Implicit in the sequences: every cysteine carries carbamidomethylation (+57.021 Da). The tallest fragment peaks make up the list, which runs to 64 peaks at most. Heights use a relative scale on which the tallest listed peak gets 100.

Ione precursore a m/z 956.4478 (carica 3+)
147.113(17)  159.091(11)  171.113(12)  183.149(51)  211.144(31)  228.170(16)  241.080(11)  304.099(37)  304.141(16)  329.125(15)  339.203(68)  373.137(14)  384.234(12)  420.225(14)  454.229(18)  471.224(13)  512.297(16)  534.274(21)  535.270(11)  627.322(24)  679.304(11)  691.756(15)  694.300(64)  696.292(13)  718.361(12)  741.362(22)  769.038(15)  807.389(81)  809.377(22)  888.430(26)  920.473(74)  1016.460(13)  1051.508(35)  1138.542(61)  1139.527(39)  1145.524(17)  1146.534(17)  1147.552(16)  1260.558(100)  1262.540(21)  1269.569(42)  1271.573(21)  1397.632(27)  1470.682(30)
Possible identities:
  RNLQDNFQEDPIQMSMIICNCLK 99%
Mods: only the fixed ones
Formula: C119H195N35O39S4
Monoisotopic mass: 2866.3234 Da
Error: -0.6 ppm
Explained intensity: 73%
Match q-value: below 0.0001
Observed mass: 2866.322 Da
Order taken from the database: R1-L3, Q8-E9, C21-L22
What each peak is:
m/z 147.11: y1 +K
m/z 420.23: y3 +CL
m/z 534.27: y4 +N
m/z 694.30: y5 +C
m/z 807.39: y6 +I
m/z 920.47: y7 +I
m/z 1051.51: y8 +M
m/z 1138.54: y9 +S
m/z 1269.57: y10 +M
m/z 1397.63: y11 +Q
m/z 384.23: b3 +RNL
m/z 512.30: b4 +Q
m/z 627.32: b5 +D
m/z 741.36: b6 +N
m/z 888.43: b7 +F
m/z 1145.52: b9 +QE
m/z 1260.56: b10 +D
m/z 679.30: b11++ +P
m/z 1470.68: b12 +I
m/z 183.15: int(PI-CO)
m/z 211.14: int(PI)
m/z 339.20: int(PIQ)
m/z 373.14: int(QED)
m/z 454.23: int(DPIQ)
m/z 1146.53: b9 isotope

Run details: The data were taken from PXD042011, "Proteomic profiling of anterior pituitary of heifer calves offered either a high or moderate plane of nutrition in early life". The biological source of the sample is Bos taurus. The sample: material: anterior pituitary; time: 21 weeks of age. The enzyme used for digestion was trypsin. Fragmentation by HCD; spectra measured on Q Exactive HF.